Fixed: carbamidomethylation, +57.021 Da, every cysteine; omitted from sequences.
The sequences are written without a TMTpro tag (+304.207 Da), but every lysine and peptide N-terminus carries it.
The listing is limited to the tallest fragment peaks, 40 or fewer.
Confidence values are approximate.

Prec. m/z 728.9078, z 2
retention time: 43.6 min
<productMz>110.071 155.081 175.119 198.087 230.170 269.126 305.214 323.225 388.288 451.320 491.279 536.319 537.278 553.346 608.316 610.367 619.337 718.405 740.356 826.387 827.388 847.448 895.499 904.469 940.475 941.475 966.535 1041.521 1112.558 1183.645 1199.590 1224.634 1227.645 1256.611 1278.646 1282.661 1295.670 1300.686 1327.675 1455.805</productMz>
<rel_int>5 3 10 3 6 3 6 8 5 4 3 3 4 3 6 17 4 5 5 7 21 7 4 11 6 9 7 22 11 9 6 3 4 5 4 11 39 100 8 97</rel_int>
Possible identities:
1. GEAGVEGPPLAR (probable)
Cleavages seen: 7 of 11; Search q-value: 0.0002; Source protein: Caskin-1 (Caskin1, Q8VHK2); Protein positions: 1107-1118; Species: Rattus norvegicus; Neutral mass: 1455.801 Da; Order not fixed by the main ion series: G1-E2, P8-A11
Fragment assignments:
- y6, 610.367
- b7, 904.469
- y1, 175.119
- y10, 966.535
- b6, 847.448
- whole tag, 305.214
- b5, 718.405
- b4, 619.337
- y9, 895.499
- b2, 491.279
- y5-17, 536.319
- y5, 553.346

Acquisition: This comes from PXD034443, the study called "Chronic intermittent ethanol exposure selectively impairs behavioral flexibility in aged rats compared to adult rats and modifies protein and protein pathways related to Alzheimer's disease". This sample is of Rattus norvegicus origin. Sample details: material: hippocampus; time: young adult (8 weeks old at start); tmt mix: ethanol gavage and water gavage rats; fraction: 13. Proteolytic enzyme: trypsin. The measurements were made on Q Exactive HF.